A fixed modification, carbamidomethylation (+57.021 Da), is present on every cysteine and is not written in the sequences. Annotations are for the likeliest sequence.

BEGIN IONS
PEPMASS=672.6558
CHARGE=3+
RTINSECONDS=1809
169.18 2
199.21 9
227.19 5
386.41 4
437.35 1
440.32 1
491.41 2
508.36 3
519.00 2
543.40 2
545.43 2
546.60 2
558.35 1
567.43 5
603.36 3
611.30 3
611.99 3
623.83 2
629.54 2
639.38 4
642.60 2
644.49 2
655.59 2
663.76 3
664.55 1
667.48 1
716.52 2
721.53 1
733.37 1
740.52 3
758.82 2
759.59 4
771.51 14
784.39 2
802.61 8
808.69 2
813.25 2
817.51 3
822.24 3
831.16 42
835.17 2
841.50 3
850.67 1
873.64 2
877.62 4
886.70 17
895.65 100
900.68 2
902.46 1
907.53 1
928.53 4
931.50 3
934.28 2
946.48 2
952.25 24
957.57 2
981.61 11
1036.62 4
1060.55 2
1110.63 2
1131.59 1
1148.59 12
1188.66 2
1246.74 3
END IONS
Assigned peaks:
199.21  a_2
227.19  b_2
508.36  y_4
639.38  y_5
740.52  y_6
758.82  y_13(2+)
802.61  y_14(2+)
831.16  y_15(2+)
841.50  y_7
886.70  y_16-H2O(2+)
895.65  y_16(2+)
928.53  y_8
952.25  y_17(2+)
957.57  b_9
Leading candidate: LLEGSGDREMSTTMAYVR
ID confidence: confident, 99%
Molecular formula: C83H138N24O30S2 | Precursor mass error: +0.2 ppm | Bond coverage: 11 of 17 | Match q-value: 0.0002 | Observed mass: 2014.946 Da

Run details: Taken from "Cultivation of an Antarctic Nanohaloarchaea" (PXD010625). Protease: trypsin. Acquisition was done on Orbitrap Fusion Lumos. Low-resolution MS/MS; allow 0.5 m/z on fragment masses.